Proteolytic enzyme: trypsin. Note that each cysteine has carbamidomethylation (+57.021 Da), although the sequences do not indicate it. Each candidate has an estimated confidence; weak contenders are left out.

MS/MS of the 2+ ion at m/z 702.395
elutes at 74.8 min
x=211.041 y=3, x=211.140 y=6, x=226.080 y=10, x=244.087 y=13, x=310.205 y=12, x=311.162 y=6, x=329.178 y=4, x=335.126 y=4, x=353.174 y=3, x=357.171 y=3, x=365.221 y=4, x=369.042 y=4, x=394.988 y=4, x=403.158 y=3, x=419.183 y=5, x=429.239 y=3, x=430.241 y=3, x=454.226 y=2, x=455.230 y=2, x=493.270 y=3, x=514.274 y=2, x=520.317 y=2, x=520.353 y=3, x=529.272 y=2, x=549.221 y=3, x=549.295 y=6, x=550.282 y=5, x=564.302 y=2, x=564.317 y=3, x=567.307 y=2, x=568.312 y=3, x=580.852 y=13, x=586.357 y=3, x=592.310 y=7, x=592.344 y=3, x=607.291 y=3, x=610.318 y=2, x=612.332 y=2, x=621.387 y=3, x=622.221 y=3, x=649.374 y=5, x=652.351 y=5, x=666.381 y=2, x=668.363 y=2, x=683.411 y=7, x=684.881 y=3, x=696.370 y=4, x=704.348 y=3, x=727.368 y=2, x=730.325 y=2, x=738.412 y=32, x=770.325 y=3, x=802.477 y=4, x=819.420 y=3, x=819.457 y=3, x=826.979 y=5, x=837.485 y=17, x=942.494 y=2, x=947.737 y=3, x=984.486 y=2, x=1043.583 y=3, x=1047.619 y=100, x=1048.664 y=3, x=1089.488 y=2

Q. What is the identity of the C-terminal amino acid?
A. Lysine, symbol K.

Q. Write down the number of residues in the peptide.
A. 12 amino acid residues.

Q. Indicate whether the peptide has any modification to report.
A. No, none.

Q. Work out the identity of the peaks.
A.
365.221 y3
738.412 y6
837.485 y7
1047.619 y9
580.852 y10^2
244.087 b2
357.171 b3
454.226 b4
567.307 b5
666.381 b6
226.080 b2-H2O
549.295 b5-H2O
550.282 b5-NH3
329.178 a3
592.310 int(PLYFA)
683.411 int(PIVPLY)

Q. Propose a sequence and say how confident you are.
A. ENIPIVPLYFAK [0.99]